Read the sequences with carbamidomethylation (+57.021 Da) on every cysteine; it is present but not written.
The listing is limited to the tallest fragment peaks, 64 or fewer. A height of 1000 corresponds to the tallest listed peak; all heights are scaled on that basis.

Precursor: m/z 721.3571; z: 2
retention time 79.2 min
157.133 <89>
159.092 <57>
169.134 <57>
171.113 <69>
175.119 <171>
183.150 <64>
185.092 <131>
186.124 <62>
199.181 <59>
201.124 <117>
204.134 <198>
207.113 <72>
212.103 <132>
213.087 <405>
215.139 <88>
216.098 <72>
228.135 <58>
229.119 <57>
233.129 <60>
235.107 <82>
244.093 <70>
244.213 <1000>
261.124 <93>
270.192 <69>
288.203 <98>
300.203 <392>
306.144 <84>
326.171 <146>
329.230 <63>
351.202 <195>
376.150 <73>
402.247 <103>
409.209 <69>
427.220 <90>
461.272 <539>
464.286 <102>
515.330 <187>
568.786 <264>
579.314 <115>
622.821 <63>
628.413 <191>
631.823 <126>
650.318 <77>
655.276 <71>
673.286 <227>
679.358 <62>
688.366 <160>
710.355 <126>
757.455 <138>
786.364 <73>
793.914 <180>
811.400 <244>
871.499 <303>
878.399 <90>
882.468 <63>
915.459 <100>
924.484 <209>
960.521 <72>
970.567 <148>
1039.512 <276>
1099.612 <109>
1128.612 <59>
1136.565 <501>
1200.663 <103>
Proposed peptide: AAYPDLTMDIFGK (99%)
Modified residues: none
Precursor error: +2.6 ppm
Intensity explained: 31%
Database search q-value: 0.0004
Precursor neutral mass: 1440.700 Da
Residues whose order the peaks leave open: G12-K13
Marked peaks: 1136.565: y10 | 1039.512: y9 | 568.786: y10++ | 811.400: y7 | 673.286: internal-PDLTMD | 924.484: y8 | 204.134: y2 | 351.202: y3 | 326.171: internal-PDL | 710.355: y6 | 579.314: y5 | 464.286: y4 | 427.220: internal-PDLT | 306.144: b3 | 650.318: y11++ | 376.150: internal-YPD | 186.124: y2-H2O

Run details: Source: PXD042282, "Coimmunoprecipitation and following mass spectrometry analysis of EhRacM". Sample organism: Entamoeba histolytica HM-1:IMSS. Recorded for this sample: strain: HM-1:IMSS; material: trophozoites; genotype: empty vector (pEhEx-HA mock); treatment: DSP crosslinking; medium: BIS medium; extract: anti-HA co-immunoprecipitation eluate. enzyme=trypsin. The experiment used Orbitrap Fusion Lumos as its mass spectrometer.